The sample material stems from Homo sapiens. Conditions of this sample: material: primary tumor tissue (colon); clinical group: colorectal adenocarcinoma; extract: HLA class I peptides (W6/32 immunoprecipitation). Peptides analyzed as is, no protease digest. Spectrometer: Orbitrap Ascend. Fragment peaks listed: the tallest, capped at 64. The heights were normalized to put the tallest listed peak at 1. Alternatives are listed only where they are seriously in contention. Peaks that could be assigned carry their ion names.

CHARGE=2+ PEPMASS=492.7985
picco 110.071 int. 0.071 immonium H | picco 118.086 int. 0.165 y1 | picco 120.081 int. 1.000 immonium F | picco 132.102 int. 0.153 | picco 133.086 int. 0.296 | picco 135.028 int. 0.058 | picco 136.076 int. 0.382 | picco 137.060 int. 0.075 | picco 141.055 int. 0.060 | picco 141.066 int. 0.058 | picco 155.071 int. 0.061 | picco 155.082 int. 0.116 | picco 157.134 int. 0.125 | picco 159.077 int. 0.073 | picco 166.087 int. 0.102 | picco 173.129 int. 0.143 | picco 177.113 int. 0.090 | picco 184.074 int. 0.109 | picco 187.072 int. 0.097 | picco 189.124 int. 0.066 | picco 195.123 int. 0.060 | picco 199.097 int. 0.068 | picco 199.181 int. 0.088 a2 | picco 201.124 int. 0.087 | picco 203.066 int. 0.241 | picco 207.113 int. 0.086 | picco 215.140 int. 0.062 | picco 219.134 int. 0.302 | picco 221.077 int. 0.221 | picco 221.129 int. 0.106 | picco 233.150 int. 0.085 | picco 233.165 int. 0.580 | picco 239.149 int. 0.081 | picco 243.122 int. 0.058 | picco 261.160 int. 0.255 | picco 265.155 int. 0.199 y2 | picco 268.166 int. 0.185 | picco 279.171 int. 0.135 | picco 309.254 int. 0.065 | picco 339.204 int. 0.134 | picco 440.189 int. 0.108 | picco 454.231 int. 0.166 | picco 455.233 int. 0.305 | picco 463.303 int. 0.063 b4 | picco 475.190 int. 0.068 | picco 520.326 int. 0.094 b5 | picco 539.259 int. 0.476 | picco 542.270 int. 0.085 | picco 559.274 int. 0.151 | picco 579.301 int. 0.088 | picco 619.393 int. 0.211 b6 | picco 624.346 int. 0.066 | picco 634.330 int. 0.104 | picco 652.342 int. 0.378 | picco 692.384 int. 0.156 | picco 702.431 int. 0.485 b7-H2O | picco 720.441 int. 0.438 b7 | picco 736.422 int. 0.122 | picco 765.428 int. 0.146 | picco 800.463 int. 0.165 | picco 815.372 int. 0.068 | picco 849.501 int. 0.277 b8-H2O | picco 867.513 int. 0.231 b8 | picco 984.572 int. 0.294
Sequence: LLVHGVTFV, very strong, 99%
Formula: C48H77N11O11 | Theoretical neutral mass: 983.5804 Da | Precursor error: +2.1 ppm | Bonds covered: 5 of 8 | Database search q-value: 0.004 | Protein match: N-formyl peptide receptor 3 (FPR3, P25089) | Residues: 30-38 | Precursor neutral mass: 983.582 Da | Residues whose order the peaks leave open: L1-H4